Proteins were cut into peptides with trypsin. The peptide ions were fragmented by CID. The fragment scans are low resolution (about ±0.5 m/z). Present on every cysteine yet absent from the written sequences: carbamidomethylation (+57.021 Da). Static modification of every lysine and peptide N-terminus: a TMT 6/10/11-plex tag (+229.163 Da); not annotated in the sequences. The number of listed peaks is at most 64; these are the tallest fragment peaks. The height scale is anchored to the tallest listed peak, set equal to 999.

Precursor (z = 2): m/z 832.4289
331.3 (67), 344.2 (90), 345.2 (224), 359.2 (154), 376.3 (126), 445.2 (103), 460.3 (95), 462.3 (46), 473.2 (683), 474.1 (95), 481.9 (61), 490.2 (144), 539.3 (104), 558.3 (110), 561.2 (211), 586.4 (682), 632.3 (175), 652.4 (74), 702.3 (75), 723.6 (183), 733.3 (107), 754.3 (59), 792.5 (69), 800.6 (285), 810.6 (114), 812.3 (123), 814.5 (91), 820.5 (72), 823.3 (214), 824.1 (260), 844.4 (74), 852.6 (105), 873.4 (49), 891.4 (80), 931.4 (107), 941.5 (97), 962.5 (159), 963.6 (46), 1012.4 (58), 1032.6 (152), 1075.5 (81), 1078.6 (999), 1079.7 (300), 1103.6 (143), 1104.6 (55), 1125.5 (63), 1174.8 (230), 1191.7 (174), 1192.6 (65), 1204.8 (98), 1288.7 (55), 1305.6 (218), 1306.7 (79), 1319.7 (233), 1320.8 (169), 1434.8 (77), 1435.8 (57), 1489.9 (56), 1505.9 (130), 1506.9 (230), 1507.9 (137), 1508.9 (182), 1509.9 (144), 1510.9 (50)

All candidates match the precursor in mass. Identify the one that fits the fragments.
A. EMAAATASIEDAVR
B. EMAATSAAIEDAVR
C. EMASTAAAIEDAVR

B fits best.

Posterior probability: 0.99
Peaks accounted for: 331.3: a1 | 345.2: y3 | 359.2: b1 | 460.3: y4 | 462.3: a2 | 490.2: b2 | 561.2: b3 | 632.3: b4 | 702.3: y6 | 733.3: b5 | 792.5: a6 | 820.5: b6 | 823.3: parent-H2O²⁺ | 844.4: y8 | 873.4: b7-H2O | 891.4: b7 | 931.4: y9 | 962.5: b8 | 963.6: b8 iso1 | 1032.6: y10 | 1075.5: b9 | 1103.6: y11 | 1104.6: y11 iso1 | 1174.8: y12 | 1204.8: b10 | 1288.7: y13-NH3 | 1305.6: y13 | 1306.7: y13 iso1 | 1319.7: b11 | 1320.8: b11 iso1 | 1489.9: b13